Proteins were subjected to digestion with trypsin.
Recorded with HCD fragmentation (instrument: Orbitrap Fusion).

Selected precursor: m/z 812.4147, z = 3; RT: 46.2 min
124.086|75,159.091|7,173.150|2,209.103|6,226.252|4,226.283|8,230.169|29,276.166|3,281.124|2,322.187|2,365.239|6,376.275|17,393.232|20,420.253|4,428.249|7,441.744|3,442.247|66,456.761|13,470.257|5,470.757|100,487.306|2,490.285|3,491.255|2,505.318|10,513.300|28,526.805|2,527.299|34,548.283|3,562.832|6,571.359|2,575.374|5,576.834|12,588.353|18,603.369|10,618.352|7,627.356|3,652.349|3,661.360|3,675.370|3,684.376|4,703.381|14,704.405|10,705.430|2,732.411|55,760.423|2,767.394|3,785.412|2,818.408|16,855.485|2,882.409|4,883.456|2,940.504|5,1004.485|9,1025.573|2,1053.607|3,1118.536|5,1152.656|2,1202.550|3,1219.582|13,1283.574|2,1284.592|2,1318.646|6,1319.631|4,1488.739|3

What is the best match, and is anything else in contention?
(+229.16)-YPIEHGIITNWDDM(+15.99)EK(+229.16) (very strong)

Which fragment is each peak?
b(4) at 732.411, whole tag at 230.169, b(1) at 393.232, y(3)-CH4SO at 588.353, y(1) at 376.275, y(5)-CH4SO at 818.408, y(4)-CH4SO at 703.381, y(8)-CH4SO at 1219.582, b(8) 2+ at 576.834, b(3) at 603.369, y(2) at 505.318, y(6)-CH4SO at 1004.485, imm. W at 159.091, b(9)-H2O 2+ at 618.352, a(1) at 365.239, a(3) at 575.374, y(5) at 882.409, b(10) 2+ at 684.376, b(2) at 490.285, y(3) at 652.349, b(10)-H2O 2+ at 675.370, b(9) 2+ at 627.356, y(2)-H2O at 487.306, y(8) at 1283.574, b(8) at 1152.656

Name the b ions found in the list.
b1, b2, b3, b4, b8, b9 and b10.

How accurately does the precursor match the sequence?
Calc. m/z 812.4154, error -0.9 ppm.